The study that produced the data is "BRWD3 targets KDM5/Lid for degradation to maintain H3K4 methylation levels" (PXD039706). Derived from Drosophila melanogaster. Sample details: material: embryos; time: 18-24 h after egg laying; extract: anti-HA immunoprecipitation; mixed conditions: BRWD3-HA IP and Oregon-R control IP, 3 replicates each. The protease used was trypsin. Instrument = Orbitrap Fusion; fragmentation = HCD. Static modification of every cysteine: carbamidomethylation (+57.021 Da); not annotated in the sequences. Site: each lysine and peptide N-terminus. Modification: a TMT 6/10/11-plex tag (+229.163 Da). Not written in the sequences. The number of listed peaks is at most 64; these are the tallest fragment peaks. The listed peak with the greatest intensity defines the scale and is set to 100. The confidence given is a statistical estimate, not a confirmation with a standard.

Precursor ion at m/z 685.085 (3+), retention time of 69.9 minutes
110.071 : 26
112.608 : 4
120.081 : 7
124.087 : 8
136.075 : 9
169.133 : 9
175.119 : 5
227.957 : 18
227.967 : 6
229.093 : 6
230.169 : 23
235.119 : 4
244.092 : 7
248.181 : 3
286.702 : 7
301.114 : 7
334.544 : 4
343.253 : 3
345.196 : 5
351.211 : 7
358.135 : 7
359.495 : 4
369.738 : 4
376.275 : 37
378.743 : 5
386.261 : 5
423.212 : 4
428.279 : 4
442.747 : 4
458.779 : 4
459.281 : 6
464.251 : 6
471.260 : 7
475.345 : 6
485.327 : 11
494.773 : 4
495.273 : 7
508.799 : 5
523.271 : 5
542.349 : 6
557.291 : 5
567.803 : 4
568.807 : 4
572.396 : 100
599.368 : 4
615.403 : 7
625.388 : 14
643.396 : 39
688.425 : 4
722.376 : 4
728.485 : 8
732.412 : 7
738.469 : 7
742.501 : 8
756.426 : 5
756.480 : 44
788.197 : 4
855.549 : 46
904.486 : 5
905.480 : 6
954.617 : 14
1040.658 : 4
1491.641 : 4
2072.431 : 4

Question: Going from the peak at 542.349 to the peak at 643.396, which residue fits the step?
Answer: The separation is 101.047, consistent with threonine (T) at residue mass 101.048.

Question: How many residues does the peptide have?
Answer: The peptide has 16 residues.

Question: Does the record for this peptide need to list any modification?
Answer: The answer is no.

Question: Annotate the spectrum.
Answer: 376.275: y(1) | 475.345: y(2) | 572.396: y(3) | 286.702: y(3)++ | 742.501: y(5) | 386.261: b(2) | 485.327: b(3) | 542.349: b(4) | 643.396: b(5) | 756.480: b(6) | 855.549: b(7) | 954.617: b(8) | 625.388: b(5)-H2O | 738.469: b(6)-H2O | 615.403: a(5) | 728.485: a(6) | 229.093: int. NN | 244.092: int. NE | 301.114: int. NEG | 358.135: int. NNE | 230.169: cleaved tag

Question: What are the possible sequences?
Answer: GVVGTIVVNNEGIPVK - 99%

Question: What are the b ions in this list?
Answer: b2, b3, b4, b5, b6, b7 and b8.

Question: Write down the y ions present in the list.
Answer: y1, y2, y3 and y5.

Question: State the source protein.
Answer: Dynein light chain roadblock (robl, Q7KMS3), residues 17 to 32.

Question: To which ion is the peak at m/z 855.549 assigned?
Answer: The ion observed at m/z 855.549 is b(7). It represents the first 7 residues (GVVGTIV), charge 1+.